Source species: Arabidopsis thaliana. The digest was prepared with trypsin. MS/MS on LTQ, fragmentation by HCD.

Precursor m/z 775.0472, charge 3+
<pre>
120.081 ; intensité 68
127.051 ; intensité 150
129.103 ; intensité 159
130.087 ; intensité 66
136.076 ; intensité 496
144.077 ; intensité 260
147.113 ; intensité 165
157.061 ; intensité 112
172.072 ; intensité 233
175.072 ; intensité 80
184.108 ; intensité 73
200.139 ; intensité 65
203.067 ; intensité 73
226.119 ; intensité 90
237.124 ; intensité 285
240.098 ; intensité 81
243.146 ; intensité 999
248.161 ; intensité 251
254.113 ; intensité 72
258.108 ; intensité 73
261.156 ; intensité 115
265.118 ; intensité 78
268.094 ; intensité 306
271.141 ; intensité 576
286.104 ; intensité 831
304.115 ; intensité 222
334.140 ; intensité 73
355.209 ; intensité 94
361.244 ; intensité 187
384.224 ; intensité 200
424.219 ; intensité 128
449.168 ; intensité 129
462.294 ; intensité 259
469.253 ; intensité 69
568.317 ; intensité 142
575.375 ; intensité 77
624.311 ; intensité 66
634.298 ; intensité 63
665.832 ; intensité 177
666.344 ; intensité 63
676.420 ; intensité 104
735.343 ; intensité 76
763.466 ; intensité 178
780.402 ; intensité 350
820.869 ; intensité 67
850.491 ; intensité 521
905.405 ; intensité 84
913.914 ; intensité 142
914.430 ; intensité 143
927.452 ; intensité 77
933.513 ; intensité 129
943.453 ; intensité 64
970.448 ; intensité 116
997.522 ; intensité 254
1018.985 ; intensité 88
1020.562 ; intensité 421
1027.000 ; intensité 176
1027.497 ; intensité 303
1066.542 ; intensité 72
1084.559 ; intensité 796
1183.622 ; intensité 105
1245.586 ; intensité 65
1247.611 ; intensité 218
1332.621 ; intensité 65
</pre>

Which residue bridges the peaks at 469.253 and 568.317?
The separation is 99.064, consistent with valine (V) at residue mass 99.068.

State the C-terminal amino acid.
K, that is, lysine.

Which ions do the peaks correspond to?
a2 (243.146) | b2 (271.141) | imm(Y) (136.076) | y7 (780.402) | y18++ iso1 (1027.497) | a1 (144.077) | b1 (172.072) | b3 (384.224) | y18++ (1027.000) | y1 (147.113) | y1-H2O (129.103) | y5 (568.317) | y16++ (913.914) | y17++ (970.448) | y3 (355.209) | y16-NH3++ (905.405) | y13++ (735.343) | b2-NH3 (254.113) | y4 (469.253) | y15++ (820.869) | y1-NH3 (130.087) | y2-H2O (200.139) | y12 (1332.621) | y11 (1245.586) | internal PDVNHA (634.298)

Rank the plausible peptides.
[+57.0215]-NVIIWGNHSSSQYPDVNHAK, fairly high, 85%; alternatively something else, very low, 15%

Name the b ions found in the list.
b1, b2 and b3.

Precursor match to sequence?
Since the calculated m/z is 775.0453, the error works out to +2.4 ppm.

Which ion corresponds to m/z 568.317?
The identity of the m/z 568.317 peak is y5: the last 5 residues (VNHAK), charge 1+.